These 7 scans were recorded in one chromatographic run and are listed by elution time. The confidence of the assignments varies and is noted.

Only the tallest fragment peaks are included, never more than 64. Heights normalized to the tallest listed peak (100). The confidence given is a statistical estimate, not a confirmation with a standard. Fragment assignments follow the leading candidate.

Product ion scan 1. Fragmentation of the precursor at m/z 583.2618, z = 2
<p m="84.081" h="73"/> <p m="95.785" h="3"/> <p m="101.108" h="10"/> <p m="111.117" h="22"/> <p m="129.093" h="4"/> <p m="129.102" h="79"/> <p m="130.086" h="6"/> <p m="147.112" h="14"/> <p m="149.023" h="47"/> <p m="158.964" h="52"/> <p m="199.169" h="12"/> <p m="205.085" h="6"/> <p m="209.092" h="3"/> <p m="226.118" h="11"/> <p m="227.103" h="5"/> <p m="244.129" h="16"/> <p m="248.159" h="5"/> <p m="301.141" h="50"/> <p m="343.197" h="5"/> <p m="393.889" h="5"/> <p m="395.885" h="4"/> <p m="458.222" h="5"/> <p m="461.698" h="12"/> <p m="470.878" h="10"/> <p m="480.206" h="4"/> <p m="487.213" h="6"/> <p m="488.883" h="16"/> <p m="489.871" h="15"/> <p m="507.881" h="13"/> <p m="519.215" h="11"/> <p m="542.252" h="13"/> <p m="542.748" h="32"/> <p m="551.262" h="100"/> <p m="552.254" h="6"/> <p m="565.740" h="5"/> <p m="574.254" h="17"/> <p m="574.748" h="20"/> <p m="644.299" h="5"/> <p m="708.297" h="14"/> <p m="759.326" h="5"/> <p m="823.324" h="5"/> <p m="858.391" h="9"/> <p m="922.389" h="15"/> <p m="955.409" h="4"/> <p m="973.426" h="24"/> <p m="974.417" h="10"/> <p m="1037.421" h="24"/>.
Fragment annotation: imm. K-NH3 at 84.081, a1 at 101.108, y1-H2O at 129.102, y1-NH3 at 130.086, y1 at 147.112, b2-H2O at 226.118, b2-NH3 at 227.103, b2 at 244.129, y2 at 248.159, b3 at 343.197, y8^2+ at 461.698, b4 at 480.206, y9-CH4SO^2+ at 487.213, y9^2+ at 519.215, precursor-CH4SO^2+ at 551.262, precursor-H2O^2+ at 574.254, precursor-NH3^2+ at 574.748, y7-CH4SO at 759.326, y7 at 823.324, y8-CH4SO at 858.391, y8 at 922.389, b9-CH4SO at 955.409, y9-CH4SO at 973.426, y9 at 1037.421
Top candidate: KDVDGAYM[Oxidation]TK with a sodium ion in place of a proton (+21.982 Da) (unlocalised)
Posterior probability: 90%
Measured neutral mass: 1164.509 Da

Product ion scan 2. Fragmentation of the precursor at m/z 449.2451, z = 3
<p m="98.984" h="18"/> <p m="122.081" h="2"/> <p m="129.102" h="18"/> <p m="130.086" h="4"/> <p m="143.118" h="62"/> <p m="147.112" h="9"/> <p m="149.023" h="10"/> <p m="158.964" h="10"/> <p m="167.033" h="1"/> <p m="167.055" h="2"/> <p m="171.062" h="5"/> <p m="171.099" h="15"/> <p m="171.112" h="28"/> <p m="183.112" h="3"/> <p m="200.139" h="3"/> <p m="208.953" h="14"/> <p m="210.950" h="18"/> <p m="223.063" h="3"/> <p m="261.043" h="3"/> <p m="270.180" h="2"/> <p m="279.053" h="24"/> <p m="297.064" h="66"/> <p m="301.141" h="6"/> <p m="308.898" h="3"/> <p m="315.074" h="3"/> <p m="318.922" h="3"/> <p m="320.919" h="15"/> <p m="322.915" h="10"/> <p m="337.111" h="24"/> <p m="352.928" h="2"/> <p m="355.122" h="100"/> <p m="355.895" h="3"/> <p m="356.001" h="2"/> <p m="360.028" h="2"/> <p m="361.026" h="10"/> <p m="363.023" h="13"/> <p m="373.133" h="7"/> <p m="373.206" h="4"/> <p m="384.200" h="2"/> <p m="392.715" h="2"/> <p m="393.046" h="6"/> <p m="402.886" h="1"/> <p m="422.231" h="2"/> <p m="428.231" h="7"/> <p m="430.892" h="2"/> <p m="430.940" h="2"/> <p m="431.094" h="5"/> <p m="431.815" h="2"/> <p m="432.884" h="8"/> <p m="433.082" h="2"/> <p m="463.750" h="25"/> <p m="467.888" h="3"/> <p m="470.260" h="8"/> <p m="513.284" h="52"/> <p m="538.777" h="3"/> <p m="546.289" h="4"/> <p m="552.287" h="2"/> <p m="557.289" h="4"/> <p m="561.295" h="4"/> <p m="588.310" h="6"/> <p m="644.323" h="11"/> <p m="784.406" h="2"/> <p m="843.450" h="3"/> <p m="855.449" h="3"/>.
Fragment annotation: none
Top candidate: no peptide assigned
Measured neutral mass: 1344.713 Da

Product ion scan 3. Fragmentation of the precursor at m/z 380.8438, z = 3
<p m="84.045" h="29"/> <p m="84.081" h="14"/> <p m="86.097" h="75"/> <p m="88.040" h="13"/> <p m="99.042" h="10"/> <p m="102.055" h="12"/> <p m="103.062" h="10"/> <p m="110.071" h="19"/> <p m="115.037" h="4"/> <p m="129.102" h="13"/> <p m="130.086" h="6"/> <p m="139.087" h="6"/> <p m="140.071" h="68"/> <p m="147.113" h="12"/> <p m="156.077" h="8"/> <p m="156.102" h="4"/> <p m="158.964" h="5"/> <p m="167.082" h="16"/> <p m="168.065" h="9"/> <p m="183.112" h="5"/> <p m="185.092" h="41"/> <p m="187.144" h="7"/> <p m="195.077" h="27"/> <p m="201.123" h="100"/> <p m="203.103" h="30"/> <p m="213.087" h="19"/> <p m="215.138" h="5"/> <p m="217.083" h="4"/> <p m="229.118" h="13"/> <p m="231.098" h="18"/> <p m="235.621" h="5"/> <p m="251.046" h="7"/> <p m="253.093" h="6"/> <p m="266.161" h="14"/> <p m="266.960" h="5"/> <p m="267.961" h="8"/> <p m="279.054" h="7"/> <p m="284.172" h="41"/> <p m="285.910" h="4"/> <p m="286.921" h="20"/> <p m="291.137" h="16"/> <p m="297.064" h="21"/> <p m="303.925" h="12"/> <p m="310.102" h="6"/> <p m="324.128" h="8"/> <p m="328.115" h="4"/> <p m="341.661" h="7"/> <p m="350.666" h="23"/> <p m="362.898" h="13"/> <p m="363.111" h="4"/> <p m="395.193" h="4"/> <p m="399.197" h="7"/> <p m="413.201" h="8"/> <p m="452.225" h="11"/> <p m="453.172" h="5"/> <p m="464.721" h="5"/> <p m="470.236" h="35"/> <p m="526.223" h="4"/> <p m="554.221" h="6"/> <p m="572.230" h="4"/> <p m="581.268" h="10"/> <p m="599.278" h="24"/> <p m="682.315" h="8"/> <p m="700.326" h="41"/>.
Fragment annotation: imm. E-H2O at 84.045, imm. K-NH3 at 84.081, imm. L/I at 86.097, imm. D at 88.040, a1 at 102.055, imm. H at 110.071, y1-H2O at 129.102, y1-NH3 at 130.086, y1 at 147.113, a2 at 185.092, int(IT-CO) at 187.144, b2-H2O at 195.077, int(DI-CO) at 201.123, int(TE-CO) at 203.103, b2 at 213.087, int(IT) at 215.138, int(DI) at 229.118, int(TE) at 231.098, y4^2+ at 235.621, int(DH) at 253.093, y2-H2O at 266.161, y2 at 284.172, y5-H2O^2+ at 291.137, b3-H2O at 310.102, int(ADH) at 324.128, b3 at 328.115, y6-H2O^2+ at 341.661, y6^2+ at 350.666, y3 at 399.197, int(T[Dehydrated]DIT) at 413.201, y4-H2O at 452.225, int(EADH) at 453.172, y8^2+ at 464.721, y4 at 470.236, y5-H2O at 581.268, y5 at 599.278, y6-H2O at 682.315, y6 at 700.326
Top candidate: ET[Dehydrated]DITEADHK
Posterior probability: 50%
Alternatives: ETD[Dehydrated]ITEADHK, 20%; E[Dehydrated]TDITEADHK, 15%
Measured neutral mass: 1139.510 Da

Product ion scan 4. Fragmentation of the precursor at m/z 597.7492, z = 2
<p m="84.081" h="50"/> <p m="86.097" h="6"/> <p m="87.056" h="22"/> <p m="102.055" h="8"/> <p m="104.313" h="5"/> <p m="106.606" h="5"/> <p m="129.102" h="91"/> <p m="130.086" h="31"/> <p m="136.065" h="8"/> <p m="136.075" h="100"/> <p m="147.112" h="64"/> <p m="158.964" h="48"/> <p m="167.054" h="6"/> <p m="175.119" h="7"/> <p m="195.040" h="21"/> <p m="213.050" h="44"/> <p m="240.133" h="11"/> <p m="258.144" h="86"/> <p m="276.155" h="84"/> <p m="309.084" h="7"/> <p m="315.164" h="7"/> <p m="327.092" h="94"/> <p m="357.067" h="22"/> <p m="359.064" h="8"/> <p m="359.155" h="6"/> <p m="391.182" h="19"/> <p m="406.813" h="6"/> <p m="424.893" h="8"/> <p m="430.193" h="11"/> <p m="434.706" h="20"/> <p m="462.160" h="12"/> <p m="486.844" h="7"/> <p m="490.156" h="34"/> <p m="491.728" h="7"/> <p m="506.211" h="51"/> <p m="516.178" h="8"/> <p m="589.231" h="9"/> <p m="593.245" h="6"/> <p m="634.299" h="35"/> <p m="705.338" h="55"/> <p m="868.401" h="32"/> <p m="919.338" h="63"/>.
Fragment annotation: imm. K-NH3 at 84.081, imm. N at 87.056, imm. E at 102.055, y1-H2O at 129.102, y1-NH3 at 130.086, imm. Y at 136.075, y1 at 147.112, b2-H2O at 195.040, b2 at 213.050, y2-H2O at 258.144, y2 at 276.155, b3-H2O at 309.084, int(AKD) at 315.164, b3 at 327.092, int(KDD) at 359.155, y3 at 391.182, int(AKDD) at 430.193, y7^2+ at 434.706, a4 at 462.160, b4 at 490.156, y8^2+ at 491.728, y4 at 506.211, b9-NH3^2+ at 516.178, precursor-NH3^2+ at 589.231, y5 at 634.299, y6 at 705.338, y7 at 868.401, b8 at 919.338
Top candidate: DN[Ammonia-loss]NYAKDDEK
Posterior probability: 75%
Alternatives: anything else, 25%
Measured neutral mass: 1193.484 Da

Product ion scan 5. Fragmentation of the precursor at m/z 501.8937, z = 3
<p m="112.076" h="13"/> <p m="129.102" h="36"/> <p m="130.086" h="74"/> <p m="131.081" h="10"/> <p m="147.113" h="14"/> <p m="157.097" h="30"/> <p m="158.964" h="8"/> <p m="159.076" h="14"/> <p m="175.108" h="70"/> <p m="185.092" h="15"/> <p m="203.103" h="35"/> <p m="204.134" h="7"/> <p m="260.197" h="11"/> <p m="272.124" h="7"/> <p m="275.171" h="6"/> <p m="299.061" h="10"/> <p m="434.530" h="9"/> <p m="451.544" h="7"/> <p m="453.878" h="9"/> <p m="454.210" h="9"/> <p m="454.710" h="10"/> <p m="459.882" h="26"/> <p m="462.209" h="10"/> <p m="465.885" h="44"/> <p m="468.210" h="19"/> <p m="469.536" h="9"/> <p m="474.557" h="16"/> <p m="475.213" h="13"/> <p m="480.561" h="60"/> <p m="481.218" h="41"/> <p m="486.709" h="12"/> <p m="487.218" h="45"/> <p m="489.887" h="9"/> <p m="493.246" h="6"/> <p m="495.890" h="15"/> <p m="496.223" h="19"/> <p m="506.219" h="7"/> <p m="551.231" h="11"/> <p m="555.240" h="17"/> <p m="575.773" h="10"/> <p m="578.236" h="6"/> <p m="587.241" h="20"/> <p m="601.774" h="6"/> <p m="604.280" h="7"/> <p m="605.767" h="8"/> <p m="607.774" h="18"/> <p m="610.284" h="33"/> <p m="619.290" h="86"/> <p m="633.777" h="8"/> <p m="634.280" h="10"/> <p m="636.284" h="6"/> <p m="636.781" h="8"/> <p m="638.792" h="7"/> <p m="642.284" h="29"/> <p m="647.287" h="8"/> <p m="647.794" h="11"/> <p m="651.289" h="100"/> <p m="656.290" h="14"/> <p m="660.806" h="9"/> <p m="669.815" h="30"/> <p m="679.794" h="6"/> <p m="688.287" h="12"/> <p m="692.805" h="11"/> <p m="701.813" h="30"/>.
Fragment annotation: y1-H2O at 129.102, y1-NH3 at 130.086, y1 at 147.113, a2 at 175.108, b2-H2O at 185.092, b2 at 203.103, y2 at 204.134, b3-H2O at 272.124, y3 at 275.171, y12^3+ at 434.530, y9-CH4SO^2+ at 454.710, y13^3+ at 468.210, precursor-CH4SO^3+ at 480.561, y9^2+ at 486.709, y5 at 493.246, precursor-H2O^3+ at 495.890, precursor-NH3^3+ at 496.223, b9^2+ at 506.219, y10^2+ at 551.231, y11-CH4SO^2+ at 575.773, y11^2+ at 607.774, y12-CH4SO^2+ at 619.290, y12-H2O^2+ at 642.284, y12^2+ at 651.289, y13-CH4SO^2+ at 669.815, y13-H2O^2+ at 692.805, y13^2+ at 701.813
Top candidate: TTSLEKPSEAM[Oxidation]AGK and a calcium ion in place of two protons (+37.947 Da), position not fixed by the fragments
Posterior probability: 90%
Measured neutral mass: 1502.659 Da

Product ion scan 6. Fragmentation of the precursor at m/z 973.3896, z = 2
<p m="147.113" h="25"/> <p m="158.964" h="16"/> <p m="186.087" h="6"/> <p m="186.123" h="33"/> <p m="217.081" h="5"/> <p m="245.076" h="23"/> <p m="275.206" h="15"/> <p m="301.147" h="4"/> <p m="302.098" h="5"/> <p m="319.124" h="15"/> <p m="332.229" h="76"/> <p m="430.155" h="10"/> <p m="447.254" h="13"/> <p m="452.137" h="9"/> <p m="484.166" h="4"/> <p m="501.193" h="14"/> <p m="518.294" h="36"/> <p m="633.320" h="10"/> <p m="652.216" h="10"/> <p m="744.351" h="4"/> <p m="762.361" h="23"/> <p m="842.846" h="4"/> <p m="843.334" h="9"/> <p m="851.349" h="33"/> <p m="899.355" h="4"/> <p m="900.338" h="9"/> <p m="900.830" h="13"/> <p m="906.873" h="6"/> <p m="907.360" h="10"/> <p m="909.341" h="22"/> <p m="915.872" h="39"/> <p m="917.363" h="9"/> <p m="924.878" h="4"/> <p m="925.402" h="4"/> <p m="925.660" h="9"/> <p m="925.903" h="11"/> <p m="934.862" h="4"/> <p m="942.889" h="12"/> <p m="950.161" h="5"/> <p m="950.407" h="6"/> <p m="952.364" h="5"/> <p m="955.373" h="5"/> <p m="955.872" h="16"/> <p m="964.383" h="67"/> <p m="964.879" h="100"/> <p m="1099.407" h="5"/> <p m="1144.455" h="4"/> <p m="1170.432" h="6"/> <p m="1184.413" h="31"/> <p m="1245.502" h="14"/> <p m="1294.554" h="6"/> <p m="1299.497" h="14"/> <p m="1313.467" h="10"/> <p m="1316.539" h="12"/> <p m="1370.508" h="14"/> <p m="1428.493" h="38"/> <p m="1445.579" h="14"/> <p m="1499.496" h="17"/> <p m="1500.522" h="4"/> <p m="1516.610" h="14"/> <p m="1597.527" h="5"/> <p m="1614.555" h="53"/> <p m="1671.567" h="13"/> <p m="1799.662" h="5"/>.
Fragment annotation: y1 at 147.113, int(GQ) at 186.087, int(GK) at 186.123, a2 at 217.081, b2 at 245.076, y2 at 275.206, int(DGK) at 301.147, b3 at 302.098, y3 at 332.229, b4 at 430.155, y4 at 447.254, b5-NH3 at 484.166, b5 at 501.193, y5 at 518.294, y6 at 633.320, y7-H2O at 744.351, y7 at 762.361, y16-NH3^2+ at 842.846, y16^2+ at 851.349, b17^2+ at 900.338, y17-H2O^2+ at 906.873, y17-NH3^2+ at 907.360, y17^2+ at 915.872, precursor-H2O^2+ at 964.383, precursor-NH3^2+ at 964.879, y10 at 1144.455, b11 at 1184.413, y11 at 1245.502, y12-NH3 at 1299.497, b12 at 1313.467, y12 at 1316.539, b13 at 1428.493, y13 at 1445.579, y14 at 1516.610, b15-NH3 at 1597.527, b15 at 1614.555, b16 at 1671.567, b17 at 1799.662
Top candidate: DEGQAEATNMDEDADGKK + a sodium ion in place of a proton (+21.982 Da) (site open)
Posterior probability: 90%
Measured neutral mass: 1944.765 Da

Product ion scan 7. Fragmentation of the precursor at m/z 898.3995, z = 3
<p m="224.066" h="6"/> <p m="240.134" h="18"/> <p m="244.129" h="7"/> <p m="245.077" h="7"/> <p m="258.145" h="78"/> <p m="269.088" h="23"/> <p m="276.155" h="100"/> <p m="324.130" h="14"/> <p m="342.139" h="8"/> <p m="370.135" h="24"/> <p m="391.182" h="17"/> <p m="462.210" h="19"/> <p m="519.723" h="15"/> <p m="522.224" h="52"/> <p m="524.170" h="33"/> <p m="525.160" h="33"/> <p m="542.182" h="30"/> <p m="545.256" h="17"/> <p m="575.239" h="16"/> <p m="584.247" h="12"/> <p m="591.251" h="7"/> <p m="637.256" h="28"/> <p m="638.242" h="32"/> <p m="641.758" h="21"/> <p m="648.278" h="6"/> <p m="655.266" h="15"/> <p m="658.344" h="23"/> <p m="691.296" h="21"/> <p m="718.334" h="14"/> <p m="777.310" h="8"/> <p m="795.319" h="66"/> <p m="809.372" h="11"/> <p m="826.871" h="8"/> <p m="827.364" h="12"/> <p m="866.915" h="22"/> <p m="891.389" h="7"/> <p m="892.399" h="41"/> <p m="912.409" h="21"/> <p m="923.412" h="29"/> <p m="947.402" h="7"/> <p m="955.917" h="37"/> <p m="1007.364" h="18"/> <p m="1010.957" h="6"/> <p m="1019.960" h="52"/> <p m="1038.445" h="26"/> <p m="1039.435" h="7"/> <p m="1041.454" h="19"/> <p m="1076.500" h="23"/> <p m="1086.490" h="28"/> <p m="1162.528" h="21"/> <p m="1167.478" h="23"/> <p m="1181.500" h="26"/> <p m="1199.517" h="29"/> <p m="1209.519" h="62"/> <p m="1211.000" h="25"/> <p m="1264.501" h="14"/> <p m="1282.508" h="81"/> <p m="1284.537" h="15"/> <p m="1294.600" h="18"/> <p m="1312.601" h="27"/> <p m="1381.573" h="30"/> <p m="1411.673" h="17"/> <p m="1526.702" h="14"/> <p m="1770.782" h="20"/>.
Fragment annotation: int(DK) at 244.129, int(DE) at 245.077, y2-H2O at 258.145, b3 at 269.088, y2 at 276.155, a4 at 342.139, b4 at 370.135, y3 at 391.182, y8^2+ at 462.210, y9^2+ at 519.723, y4 at 522.224, b6-H2O at 524.170, b6-NH3 at 525.160, b6 at 542.182, y10-H2O^2+ at 575.239, y10^2+ at 584.247, b12-H2O^2+ at 591.251, y5 at 637.256, b7-NH3 at 638.242, y11^2+ at 641.758, b7 at 655.266, y12^2+ at 691.296, y7-H2O at 777.310, y7 at 795.319, y15^2+ at 826.871, y16^2+ at 891.389, precursor-H2O^3+ at 892.399, b9 at 912.409, y8 at 923.412, y17-NH3^2+ at 947.402, y17^2+ at 955.917, y18-H2O^2+ at 1010.957, y18^2+ at 1019.960, y9 at 1038.445, b10 at 1041.454, y19^2+ at 1076.500, b21^2+ at 1086.490, y21^2+ at 1162.528, y10 at 1167.478, b12-H2O at 1181.500, b12 at 1199.517, b23^2+ at 1209.519, y11-H2O at 1264.501, y11 at 1282.508, b13-H2O at 1294.600, b13 at 1312.601, y12 at 1381.573, b14 at 1411.673, b15 at 1526.702, b17 at 1770.782
Top candidate: D[Dehydrated]GNTGDIKEEGTLVDEDKGTDMDEK
Posterior probability: 80%
Alternatives: anything else, 20%
Measured neutral mass: 2692.177 Da

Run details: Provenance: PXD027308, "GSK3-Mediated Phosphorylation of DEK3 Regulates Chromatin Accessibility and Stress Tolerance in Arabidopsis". Species of origin: Arabidopsis thaliana. Peptides were generated by digestion with trypsin. Mass spectrometer: Q Exactive. Fragmentation method: HCD.